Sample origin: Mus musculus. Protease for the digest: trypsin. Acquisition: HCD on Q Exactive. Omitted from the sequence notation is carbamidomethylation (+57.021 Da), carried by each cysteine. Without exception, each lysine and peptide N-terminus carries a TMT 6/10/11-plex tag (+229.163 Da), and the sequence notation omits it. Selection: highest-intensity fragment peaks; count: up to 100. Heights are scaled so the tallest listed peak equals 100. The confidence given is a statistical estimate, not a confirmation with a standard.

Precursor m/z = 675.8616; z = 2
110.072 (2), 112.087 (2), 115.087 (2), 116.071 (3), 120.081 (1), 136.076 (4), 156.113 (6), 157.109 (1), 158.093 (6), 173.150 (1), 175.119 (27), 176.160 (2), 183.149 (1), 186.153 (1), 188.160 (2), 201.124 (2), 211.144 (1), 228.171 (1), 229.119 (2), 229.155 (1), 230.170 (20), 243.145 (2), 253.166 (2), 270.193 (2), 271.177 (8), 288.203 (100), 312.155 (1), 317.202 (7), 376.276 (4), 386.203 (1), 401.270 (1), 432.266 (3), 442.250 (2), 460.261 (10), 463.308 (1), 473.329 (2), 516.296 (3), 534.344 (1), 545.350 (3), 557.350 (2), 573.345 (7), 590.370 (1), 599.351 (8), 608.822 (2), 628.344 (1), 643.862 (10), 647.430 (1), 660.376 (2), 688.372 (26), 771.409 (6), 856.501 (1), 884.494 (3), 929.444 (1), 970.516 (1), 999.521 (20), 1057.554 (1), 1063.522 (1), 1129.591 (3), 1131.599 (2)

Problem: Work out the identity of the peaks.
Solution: y(2) at 288.203; y(1) at 175.119; b(4) at 688.372; b(7)-CH4SO at 999.521; cleaved tag at 230.170; b(2) at 460.261; precursor-CH4SO 2+ at 643.862; y(5)-CH4SO at 599.351; y(2)-NH3 at 271.177; b(1) at 317.202; b(3) at 573.345; y(1)-NH3 at 158.093; b(5)-CH4SO at 771.409; a(2) at 432.266; a(3) at 545.350; b(6)-CH4SO at 884.494; a(4) at 660.376; y(2)-H2O at 270.193; LD-CO internal at 201.124; imm(R-NH3) at 112.087; LD internal at 229.119; b(2)-H2O at 442.250; y(1)-H2O at 157.109; y(3)-NH3 at 386.203; b(7) at 1063.522; y(8)-CH4SO at 970.516

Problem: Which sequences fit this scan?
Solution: SE[Methyl]LDM[Oxidation]LDIR - highly likely, 90%

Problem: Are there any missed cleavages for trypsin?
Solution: No missed cleavages.

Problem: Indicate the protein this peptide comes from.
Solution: Annexin A6 (Anxa6, P14824), residues 282 to 290; number of other genes with the same peptide: 1.